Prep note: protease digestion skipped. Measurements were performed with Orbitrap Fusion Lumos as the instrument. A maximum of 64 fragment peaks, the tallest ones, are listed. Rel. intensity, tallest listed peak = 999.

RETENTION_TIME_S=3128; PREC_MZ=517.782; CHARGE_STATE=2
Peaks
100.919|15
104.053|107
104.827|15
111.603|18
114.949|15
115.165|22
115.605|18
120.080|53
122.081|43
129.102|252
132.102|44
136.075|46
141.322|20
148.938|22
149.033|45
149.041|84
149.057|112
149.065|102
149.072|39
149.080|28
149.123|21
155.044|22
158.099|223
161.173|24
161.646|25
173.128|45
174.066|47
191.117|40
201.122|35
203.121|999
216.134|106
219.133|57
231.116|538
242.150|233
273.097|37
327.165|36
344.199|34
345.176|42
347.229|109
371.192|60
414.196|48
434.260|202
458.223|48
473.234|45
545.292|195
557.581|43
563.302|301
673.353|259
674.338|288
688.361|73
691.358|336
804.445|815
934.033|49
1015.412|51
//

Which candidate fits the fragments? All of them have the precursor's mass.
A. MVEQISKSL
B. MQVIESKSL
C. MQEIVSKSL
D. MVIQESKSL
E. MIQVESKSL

D fits best. b and y ions matched: 6 for A, 5 for B, 4 for C, 9 for D and 5 for E.

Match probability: 99%
Peak labels: 104.053 = immonium M, 132.102 = y1+, 201.122 = y2-H2O+, 203.121 = a2+, 216.134 = internal SK, 219.133 = y2+, 231.116 = b2+, 242.150 = internal IQ, 327.165 = internal ESK-H2O, 344.199 = b3+, 345.176 = internal ESK, 347.229 = y3+, 371.192 = internal IQE, 434.260 = y4+, 458.223 = internal IQES, 473.234 = internal QESK, 545.292 = y5-H2O+, 563.302 = y5+, 673.353 = y6-H2O+, 674.338 = y6-NH3+, 691.358 = y6+, 804.445 = y7+